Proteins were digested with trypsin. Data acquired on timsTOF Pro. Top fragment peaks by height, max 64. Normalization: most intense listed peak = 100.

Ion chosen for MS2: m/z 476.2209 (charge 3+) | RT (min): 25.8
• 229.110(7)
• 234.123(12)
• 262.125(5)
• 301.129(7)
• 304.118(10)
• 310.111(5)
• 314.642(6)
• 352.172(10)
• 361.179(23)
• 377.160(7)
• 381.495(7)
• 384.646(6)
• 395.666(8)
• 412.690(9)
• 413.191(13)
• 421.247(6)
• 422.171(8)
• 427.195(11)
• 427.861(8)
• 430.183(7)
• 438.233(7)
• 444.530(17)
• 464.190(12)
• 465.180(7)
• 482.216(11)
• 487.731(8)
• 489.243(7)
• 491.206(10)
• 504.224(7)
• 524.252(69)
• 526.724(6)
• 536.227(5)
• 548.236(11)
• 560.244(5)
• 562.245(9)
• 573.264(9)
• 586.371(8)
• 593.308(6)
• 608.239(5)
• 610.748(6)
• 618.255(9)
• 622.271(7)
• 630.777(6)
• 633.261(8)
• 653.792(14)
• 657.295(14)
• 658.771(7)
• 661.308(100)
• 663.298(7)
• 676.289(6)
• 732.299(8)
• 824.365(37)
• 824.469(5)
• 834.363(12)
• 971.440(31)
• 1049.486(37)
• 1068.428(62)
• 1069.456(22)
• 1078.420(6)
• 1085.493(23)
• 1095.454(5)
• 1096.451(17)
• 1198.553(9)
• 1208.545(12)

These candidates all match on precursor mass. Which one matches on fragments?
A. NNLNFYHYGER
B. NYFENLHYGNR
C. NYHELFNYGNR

A

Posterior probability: 99%
Assignments:
- 661.308: y5+
- 524.252: y4+
- 824.365: y6+
- 971.440: y7+
- 361.179: y3+
- 1085.493: y8+
- 1198.553: y9+
- 412.690: y6++
- 562.245: b9++
- 618.255: b10-NH3++